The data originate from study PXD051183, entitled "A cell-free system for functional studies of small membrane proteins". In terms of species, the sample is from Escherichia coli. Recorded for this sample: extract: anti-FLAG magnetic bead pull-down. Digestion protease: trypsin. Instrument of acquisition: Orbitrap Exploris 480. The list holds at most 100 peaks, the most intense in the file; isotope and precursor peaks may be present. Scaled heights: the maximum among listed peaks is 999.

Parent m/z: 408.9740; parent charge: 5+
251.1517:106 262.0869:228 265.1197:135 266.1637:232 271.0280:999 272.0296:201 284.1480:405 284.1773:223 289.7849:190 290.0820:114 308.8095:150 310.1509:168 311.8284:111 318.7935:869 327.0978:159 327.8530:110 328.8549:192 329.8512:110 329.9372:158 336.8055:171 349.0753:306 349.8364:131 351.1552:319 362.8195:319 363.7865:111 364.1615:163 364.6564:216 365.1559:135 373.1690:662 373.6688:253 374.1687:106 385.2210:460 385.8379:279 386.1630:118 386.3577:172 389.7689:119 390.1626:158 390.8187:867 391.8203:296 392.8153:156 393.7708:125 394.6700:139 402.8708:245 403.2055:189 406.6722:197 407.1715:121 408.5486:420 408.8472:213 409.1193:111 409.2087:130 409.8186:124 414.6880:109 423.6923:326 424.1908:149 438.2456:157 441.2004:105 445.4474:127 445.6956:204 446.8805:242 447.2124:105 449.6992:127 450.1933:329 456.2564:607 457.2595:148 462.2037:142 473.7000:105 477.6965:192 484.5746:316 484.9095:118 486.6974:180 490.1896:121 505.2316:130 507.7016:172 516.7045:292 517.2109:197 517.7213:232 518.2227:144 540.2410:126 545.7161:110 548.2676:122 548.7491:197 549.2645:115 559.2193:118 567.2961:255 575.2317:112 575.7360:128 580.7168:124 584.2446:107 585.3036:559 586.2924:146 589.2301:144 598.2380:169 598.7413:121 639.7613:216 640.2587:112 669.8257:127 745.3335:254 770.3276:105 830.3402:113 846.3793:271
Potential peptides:
  DEYERHN[Deamidated]SYTC[Carbamidomethyl]EATHK (fairly confident, 85%)
  something else (doubtful, 15%)
Chemical formula: C84H121N25O33S | Share of listed intensity explained: 39% | Bonds covered: 10 of 15 | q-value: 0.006 | Residues whose order the peaks leave open: D1-R5, H15-K16
What each peak is: y2-H2O = 266.16 | y5-H2O++ = 284.15 | y2 = 284.18 | int(ATH) = 310.15 | y6-H2O++ = 364.16 | y6-NH3++ = 364.66 | y6-NH3++ 13C = 365.16 | y6++ = 373.17 | y6++ 13C = 373.67 | y6++ 13C2 = 374.17 | y3 = 385.22 | b6-H2O++ = 406.67 | b6-H2O++ 13C = 407.17 | y7-H2O++ = 414.69 | y7++ = 423.69 | y7++ 13C = 424.19 | y4-H2O = 438.25 | y11+++ = 450.19 | y4 = 456.26 | y4 13C = 457.26 | y8++ = 505.23 | b8-H2O++ = 507.70 | b8++ = 516.70 | b8++ 13C = 517.21 | y9++ = 548.75 | y5-H2O = 567.30 | y5 = 585.30 | b9-H2O++ = 589.23 | b9++ = 598.24 | b9++ 13C = 598.74 | b10-H2O++ = 639.76 | b10-H2O++ 13C = 640.26 | y6 = 745.33 | b6 = 830.34 | y7 = 846.38